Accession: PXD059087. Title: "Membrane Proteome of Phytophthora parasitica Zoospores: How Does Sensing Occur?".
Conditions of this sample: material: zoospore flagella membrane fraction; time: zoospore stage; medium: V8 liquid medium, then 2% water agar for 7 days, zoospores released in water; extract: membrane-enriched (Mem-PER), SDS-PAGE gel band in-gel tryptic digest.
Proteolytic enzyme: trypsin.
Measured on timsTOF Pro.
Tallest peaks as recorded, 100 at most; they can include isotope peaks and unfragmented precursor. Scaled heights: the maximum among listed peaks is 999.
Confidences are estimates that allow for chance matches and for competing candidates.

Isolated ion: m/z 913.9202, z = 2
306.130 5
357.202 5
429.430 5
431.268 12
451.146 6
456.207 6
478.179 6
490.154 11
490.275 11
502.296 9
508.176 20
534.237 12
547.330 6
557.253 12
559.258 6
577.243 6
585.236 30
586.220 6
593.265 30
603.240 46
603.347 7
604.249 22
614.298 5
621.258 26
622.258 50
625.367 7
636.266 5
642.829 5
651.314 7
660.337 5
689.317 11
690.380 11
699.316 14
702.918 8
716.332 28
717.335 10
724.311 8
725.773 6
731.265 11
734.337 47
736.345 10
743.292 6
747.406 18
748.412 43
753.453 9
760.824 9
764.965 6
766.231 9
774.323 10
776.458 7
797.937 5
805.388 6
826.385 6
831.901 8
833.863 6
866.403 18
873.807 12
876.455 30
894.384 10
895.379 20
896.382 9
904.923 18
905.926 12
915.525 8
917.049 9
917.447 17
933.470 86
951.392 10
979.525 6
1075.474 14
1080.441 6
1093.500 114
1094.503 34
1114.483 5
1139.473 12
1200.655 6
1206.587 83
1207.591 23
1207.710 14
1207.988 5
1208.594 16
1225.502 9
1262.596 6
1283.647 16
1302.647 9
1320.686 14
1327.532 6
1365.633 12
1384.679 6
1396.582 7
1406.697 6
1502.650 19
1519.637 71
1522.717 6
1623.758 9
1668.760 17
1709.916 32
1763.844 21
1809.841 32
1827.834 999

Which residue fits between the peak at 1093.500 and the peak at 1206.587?
The gap equals 113.087 and corresponds to leucine or isoleucine (L/I), which has a residue mass of 113.084.

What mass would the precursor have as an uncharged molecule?
From (m/z − 1.00728) × 2 we get 1825.826 Da.

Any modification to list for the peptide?
Yes, the peptide has oxidation on M3 and carbamidomethylation on C8.

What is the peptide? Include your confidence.
1. GTM[Oxidation]DSILC[Carbamidomethyl]GEGSTANVAK | 99%

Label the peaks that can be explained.
| m/z | ion |
|---|---|
| 431.268 | y4 |
| 490.154 | b5-18 |
| 502.296 | y5 |
| 508.176 | b5 |
| 593.265 | a6 |
| 603.240 | b6-18 |
| 603.347 | y6 |
| 604.249 | b6-18+i |
| 621.258 | b6 |
| 660.337 | y13^2 |
| 690.380 | y7 |
| 716.332 | b7-18 |
| 717.335 | b7-18+i |
| 734.337 | b7 |
| 747.406 | y8 |
| 826.385 | y16-17^2 |
| 876.455 | y9 |
| 894.384 | b8 |
| 904.923 | p-18^2 |
| 933.470 | y10 |
| 951.392 | b9 |
| 1075.474 | y11-18 |
| 1080.441 | b10 |
| 1093.500 | y11 |
| 1094.503 | y11+i |
| 1206.587 | y12 |
| 1207.591 | y12+i |
| 1208.594 | y12+2i |
| 1302.647 | y13-17 |
| 1396.582 | b14 |
| 1406.697 | y14 |
| 1668.760 | y16 |

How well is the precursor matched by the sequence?
The error is +4.0 ppm relative to the theoretical m/z of 913.9166.

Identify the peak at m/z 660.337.
It is y13^2 at m/z 660.337: the last 13 residues (ILCGEGSTANVAK), charge 2+.

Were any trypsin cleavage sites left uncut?
No site was missed.